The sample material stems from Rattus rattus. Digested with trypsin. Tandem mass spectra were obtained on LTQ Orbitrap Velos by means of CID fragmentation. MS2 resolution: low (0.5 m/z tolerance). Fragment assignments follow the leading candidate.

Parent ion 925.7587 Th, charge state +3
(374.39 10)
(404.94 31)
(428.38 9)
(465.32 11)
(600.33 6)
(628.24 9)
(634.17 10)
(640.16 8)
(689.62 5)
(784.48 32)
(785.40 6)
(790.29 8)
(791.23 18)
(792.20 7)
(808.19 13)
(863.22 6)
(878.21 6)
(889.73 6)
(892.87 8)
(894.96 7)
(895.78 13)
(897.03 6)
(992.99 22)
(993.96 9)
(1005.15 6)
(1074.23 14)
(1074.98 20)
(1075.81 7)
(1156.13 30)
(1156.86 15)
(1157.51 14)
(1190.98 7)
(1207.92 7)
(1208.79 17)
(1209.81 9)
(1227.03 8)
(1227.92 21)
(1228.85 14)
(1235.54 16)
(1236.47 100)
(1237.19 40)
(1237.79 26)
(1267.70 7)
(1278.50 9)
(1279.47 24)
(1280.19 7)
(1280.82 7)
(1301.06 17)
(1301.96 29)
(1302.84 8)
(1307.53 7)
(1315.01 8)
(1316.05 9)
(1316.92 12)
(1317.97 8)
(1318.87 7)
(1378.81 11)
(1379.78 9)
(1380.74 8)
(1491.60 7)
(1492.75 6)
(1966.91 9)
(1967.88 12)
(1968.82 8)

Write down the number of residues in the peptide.
The peptide is 20 residues long.

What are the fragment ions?
y6 at 808.19 | y6²⁺ at 404.94 | y13²⁺ at 784.48 | y15²⁺ +TD at 892.87 | y17²⁺ +SN at 992.99 | y18²⁺ +Y at 1074.98 | y19²⁺ +Y at 1156.13 | b1 +[+304.2054]-C[+57.0215] at 465.32 | b2 +Y at 628.24 | b4 +YS at 878.21 | b8 at 1279.47 | b9 +V at 1378.81 | b10 +I at 1491.60 | b19²⁺ at 1301.06 | y6-H2O at 790.29 | y17-H2O at 1966.91 | a2 at 600.33 | b3 or y6-NH3 at 791.23 | b9 M+1 at 1379.78 | b10 M+1 at 1492.75

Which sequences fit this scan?
[+304.2054]-C[+57.0215]YYSNTDAVIYVVDSC[+57.0215]DRDR
Match probability: 99%